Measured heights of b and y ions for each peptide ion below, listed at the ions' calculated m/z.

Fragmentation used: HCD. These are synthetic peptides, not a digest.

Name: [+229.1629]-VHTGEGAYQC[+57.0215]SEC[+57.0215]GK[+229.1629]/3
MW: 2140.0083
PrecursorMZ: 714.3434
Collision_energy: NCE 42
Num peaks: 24
233.652 4 b2++
284.176 6 b3++
297.168 3 y3++
312.687 8 b4++
329.239 17 b1
376.276 12 y1
377.208 16 b5++
405.719 100 b6++
433.297 37 y2
441.238 39 b7++
466.298 25 b2
522.769 4 b8++
567.345 7 b3
586.799 2 b9++
593.328 24 y3
624.367 3 b4
722.370 9 y4
753.409 6 b5
809.402 12 y5
810.431 13 b6
881.468 14 b7
969.433 8 y6
1044.531 3 b8
1172.590 1 b9

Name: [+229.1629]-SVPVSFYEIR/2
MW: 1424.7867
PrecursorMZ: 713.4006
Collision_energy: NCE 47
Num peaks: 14
175.119 62 y1
288.203 54 y2
317.202 100 b1
416.271 55 b2
513.323 3 b3
580.309 4 y4
612.392 11 b4
699.424 16 b5
727.377 2 y5
814.409 4 y6
846.492 4 b6
913.478 2 y7
1010.531 7 y8
1109.599 1 y9

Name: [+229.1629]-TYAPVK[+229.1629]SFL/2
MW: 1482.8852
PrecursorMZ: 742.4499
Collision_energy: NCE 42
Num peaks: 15
279.170 2 y2
331.218 92 b1
460.294 1 y6++
494.281 96 b2
559.852 17 b6++
565.318 100 b3
603.368 12 b7++
662.371 11 b4
676.903 2 b8++
723.460 33 y4
761.440 21 b5
822.529 5 y5
919.581 52 y6
990.619 14 y7
1153.682 7 y8

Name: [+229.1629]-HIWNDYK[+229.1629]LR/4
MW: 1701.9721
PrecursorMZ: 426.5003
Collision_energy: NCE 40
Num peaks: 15
175.119 36 y1
184.118 9 b1++
288.203 5 y2
323.234 4 y3++
333.700 1 b3++
367.229 100 b1
390.721 1 b4++
404.766 25 y4++
462.279 8 y5++
480.313 22 b2
519.301 20 y6++
612.340 11 y7++
808.524 1 y4
923.551 1 y5
1037.594 2 y6

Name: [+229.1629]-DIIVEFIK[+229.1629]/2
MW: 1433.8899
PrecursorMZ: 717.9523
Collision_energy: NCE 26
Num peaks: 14
345.197 50 b1
376.276 96 y1
458.281 70 b2
489.360 39 y2
571.365 99 b3
636.428 53 y3
670.434 84 b4
765.471 60 y4
799.476 55 b5
864.539 100 y5
946.545 38 b6
977.623 40 y6
1059.629 57 b7
1090.707 42 y7

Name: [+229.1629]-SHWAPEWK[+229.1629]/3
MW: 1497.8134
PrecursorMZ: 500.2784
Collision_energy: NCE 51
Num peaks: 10
227.634 10 b2++
317.202 100 b1
320.674 4 b3++
356.192 3 b4++
376.276 43 y1
454.261 92 b2
562.355 29 y2
640.340 4 b3
691.398 12 y3
788.450 4 y4

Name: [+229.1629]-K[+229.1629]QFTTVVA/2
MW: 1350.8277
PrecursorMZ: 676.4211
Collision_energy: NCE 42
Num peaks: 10
189.123 8 y2
482.305 78 b4++
532.829 100 b5++
582.363 17 b6++
587.428 8 b1
631.897 2 b7++
715.487 4 b2
862.555 3 b3
963.603 4 b4
1064.651 4 b5